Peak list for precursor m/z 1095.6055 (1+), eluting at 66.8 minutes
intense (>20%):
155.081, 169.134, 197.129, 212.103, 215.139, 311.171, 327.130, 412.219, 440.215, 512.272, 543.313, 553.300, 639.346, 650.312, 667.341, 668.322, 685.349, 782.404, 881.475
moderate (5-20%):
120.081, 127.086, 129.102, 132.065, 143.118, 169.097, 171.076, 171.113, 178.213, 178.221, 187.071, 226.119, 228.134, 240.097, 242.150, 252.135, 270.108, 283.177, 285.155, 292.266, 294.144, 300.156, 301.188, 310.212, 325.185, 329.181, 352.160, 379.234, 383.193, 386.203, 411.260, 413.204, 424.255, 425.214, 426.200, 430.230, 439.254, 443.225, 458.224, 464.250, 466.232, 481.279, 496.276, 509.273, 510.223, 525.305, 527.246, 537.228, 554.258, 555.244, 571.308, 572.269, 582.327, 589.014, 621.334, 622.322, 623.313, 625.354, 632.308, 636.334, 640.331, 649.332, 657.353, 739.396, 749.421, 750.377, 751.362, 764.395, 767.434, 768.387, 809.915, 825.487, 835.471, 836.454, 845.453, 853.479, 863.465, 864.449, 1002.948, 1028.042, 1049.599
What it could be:
1) LEGTGINPVPV (secure)
Modified residues: none; Elemental formula: C49H82N12O16; Monoisotopic mass: 1094.5972 Da; Mass error: +1.0 ppm; Cleavages seen: 7 of 10; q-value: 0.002; Protein match: NAD kinase 2, mitochondrial (NADK2, Q4G0N4); Precursor neutral mass: 1094.598 Da; Order not fixed by the main ion series: L1-E2, T4-G5, P10-V11
Peak identities: 215.139 y2; 411.260 y4; 525.305 y5; 853.479 y9; 300.156 b3; 458.224 b5; 571.308 b6; 685.349 b7; 782.404 b8; 881.475 b9; 197.129 y2-H2O; 835.471 y9-H2O; 836.454 y9-NH3; 440.215 b5-H2O; 553.300 b6-H2O; 667.341 b7-H2O; 668.322 b7-NH3; 764.395 b8-H2O; 863.465 b9-H2O; 864.449 b9-NH3; 430.230 a5; 543.313 a6; 657.353 a7; 285.155 int(GIN); 311.171 int(NPV); 325.185 int(INP); 329.181 int(GTGI); 386.203 int(TGIN); 424.255 int(INPV)

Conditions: Sample species: Homo sapiens. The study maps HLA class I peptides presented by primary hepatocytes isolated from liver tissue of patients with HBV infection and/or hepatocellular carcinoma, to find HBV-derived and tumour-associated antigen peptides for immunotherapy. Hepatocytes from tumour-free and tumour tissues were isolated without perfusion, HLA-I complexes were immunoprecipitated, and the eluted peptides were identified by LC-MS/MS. Sample details: extract: HLA-I bound peptides (immunoprecipitation). Protease: none. Fragmentation was carried out by HCD, with Orbitrap Fusion Lumos as the instrument.